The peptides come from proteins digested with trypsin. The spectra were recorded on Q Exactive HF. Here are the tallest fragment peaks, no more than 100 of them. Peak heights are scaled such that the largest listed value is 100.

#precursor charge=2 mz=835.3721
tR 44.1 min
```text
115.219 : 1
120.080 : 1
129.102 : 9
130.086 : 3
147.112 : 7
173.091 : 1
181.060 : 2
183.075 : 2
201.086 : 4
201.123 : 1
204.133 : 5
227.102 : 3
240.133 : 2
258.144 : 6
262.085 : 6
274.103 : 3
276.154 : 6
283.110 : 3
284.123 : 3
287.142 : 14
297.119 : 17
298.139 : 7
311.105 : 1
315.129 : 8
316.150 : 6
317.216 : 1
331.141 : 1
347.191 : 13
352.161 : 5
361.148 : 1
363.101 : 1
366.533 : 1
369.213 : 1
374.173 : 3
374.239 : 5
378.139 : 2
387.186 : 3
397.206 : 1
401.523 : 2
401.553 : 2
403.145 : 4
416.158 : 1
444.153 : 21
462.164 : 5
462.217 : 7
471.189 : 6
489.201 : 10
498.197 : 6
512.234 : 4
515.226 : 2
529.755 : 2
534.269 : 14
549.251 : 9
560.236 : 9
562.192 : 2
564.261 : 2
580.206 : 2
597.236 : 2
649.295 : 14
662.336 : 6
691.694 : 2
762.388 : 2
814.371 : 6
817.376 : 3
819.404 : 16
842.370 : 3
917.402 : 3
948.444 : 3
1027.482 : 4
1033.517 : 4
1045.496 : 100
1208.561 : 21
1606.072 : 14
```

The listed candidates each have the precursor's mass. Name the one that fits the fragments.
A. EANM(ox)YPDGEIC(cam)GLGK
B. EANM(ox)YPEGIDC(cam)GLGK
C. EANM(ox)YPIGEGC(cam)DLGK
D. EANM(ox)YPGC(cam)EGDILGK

B, namely EANM(ox)YPEGIDC(cam)GLGK. Matched b and y fragment ions: 11 for A, 14 for B, 10 for C and 9 for D.

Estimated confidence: 90%
Ion assignments: 129.10 y1-H2O, 130.09 y1-NH3, 147.11 y1, 173.09 a2, 183.08 b2-H2O, 201.09 b2, 204.13 y2, 227.10 int. PE, 262.09 int. NM(ox), 283.11 int. M(ox)Y-CO, 284.12 int. PEG, 297.12 b3-H2O, 311.11 int. M(ox)Y, 315.13 b3, 317.22 y3, 331.14 int. C(cam)GL, 374.24 y4, 397.21 int. PEGI, 444.15 b4-H2O, 462.16 b4, 512.23 int. PEGID, 534.27 y5, 649.30 y6, 762.39 y7, 819.40 y8, 948.44 y9, 1027.48 y10-H2O, 1045.50 y10, 1208.56 y11